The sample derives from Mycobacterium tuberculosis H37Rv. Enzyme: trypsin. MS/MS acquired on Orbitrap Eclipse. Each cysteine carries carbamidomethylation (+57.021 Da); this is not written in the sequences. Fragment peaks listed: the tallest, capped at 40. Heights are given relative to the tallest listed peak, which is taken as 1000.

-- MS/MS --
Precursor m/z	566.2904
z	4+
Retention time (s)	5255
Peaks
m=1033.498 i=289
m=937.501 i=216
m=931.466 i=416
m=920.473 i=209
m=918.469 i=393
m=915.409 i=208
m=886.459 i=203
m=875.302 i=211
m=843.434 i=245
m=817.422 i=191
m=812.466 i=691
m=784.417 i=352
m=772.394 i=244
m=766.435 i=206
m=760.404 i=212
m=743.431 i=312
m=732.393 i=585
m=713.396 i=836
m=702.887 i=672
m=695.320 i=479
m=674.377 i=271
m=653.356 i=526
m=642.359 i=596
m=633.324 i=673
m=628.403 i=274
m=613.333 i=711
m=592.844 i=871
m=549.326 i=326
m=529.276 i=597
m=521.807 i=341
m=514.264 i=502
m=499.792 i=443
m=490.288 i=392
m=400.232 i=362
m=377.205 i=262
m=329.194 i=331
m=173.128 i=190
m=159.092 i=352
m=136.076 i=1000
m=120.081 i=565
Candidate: HPM[Oxidation]EALYGYSVVAELRPGTR
Estimated confidence: 90%
Other possibilities: n/a
Mods: oxidation on M3
Calculated mass: 2261.1263 Da
Error: +2.7 ppm
Share of listed intensity explained: 28%
Cleavages seen: 6 of 19
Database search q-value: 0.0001
Protein match: Acetolactate synthase large subunit IlvG (ilvG, P9WG39)
Position in protein: 474-493
Species: Mycobacterium tuberculosis
Observed mass: 2261.132 Da
Annotation: 136.076 -> Y immonium, 499.792 -> y9++, 549.326 -> y10++, 592.844 -> y11++, 674.377 -> y12++, 695.320 -> b6, 702.887 -> y13++, 784.417 -> y14++, 915.409 -> b8
Likely interfering peptide: IRDEVFGNLYLTEK, 3+, precursor 566.30. Ions: 377.205 -> y3, 490.288 -> y4, 514.264 -> b4, 613.333 -> b5, 653.356 -> y5, 760.404 -> b6, 766.435 -> y6, 817.422 -> b7, 931.466 -> b8, 937.501 -> y8